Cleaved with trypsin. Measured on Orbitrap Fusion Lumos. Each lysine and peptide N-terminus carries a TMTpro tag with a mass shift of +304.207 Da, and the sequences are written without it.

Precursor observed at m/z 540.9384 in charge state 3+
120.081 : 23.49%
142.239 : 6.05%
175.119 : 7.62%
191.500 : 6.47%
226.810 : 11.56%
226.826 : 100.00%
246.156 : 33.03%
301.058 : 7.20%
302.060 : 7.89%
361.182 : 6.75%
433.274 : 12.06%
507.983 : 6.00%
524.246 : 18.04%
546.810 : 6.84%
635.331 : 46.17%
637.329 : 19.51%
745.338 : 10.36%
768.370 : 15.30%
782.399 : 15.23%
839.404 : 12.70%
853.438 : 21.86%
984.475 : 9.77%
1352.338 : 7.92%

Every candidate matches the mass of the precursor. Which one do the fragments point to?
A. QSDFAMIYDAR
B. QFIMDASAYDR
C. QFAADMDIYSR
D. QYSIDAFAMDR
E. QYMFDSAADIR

Candidate A.

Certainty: secure, 99%
Matched peaks: 175.12: y1, 246.16: y2, 361.18: y3, 524.25: y4, 637.33: y5, 768.37: y6, 839.40: y7, 433.27: b1, 635.33: b3, 782.40: b4, 853.44: b5, 984.48: b6, 120.08: F immonium